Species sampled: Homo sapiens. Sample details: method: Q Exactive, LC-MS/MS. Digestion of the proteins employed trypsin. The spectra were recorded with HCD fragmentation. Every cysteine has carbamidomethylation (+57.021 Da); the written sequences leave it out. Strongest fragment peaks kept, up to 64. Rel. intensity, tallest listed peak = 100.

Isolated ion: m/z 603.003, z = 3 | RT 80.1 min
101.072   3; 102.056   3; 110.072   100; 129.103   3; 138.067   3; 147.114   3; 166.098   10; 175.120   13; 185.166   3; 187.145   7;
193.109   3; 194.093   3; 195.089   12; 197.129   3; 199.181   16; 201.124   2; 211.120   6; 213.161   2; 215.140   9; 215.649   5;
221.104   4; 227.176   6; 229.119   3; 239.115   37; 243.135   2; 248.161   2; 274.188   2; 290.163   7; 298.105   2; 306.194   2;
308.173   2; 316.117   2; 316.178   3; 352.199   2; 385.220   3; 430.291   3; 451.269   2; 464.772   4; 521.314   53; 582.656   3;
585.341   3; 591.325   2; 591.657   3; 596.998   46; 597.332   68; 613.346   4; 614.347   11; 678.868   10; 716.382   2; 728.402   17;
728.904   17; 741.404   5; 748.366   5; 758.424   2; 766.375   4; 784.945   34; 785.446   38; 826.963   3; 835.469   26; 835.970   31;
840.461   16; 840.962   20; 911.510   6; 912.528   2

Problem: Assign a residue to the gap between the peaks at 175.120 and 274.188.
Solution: Subtraction gives 99.068, which matches the residue mass of valine (V) (99.068).

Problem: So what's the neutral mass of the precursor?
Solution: In daltons, 1805.987, from (m/z − 1.00728) × 3.

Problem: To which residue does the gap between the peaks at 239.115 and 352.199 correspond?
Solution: The two peaks differ by 113.084; this matches leucine or isoleucine (L/I), residue mass 113.084.

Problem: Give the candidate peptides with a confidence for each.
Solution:
  HTLVEADIGIQAERVR (0.99)

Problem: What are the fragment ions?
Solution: 101.072 -> imm Q | 102.056 -> imm E | 110.072 -> imm H | 175.120 -> y(1) | 185.166 -> int LV-CO | 187.145 -> int TL-CO | 197.129 -> int TL-H2O | 201.124 -> int VE-CO | 211.120 -> a(2) | 213.161 -> int LV | 215.140 -> int TL | 215.649 -> y(3)²⁺ | 221.104 -> b(2)-H2O | 229.119 -> int VE | 239.115 -> b(2) | 274.188 -> y(2) | 298.105 -> int EAD-H2O | 316.117 -> int EAD | 352.199 -> b(3) | 385.220 -> int ERV | 430.291 -> y(3) | 451.269 -> b(4) | 464.772 -> y(8)²⁺ | 521.314 -> y(9)²⁺ | 596.998 -> precursor-H2O³⁺ | 597.332 -> precursor-H2O³⁺ iso1 | 613.346 -> y(5)-NH3 | 614.347 -> y(11)²⁺ | 678.868 -> y(12)²⁺ | 728.402 -> y(13)²⁺ | 728.904 -> y(13)²⁺ iso1 | 741.404 -> y(6)-NH3 | 748.366 -> b(7)-H2O | 758.424 -> y(6) | 766.375 -> b(7) | 784.945 -> y(14)²⁺ | 785.446 -> y(14)²⁺ iso1 | 826.963 -> y(15)-NH3²⁺ | 835.469 -> y(15)²⁺ | 835.970 -> y(15)²⁺ iso1 | 911.510 -> y(8)-NH3

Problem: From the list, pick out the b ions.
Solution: b2, b3, b4 and b7.

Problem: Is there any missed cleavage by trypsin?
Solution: After R14; 1 in total.

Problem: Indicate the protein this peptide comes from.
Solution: Spectrin beta chain, non-erythrocytic 1 (SPTBN1, Q01082), residues 570 to 585.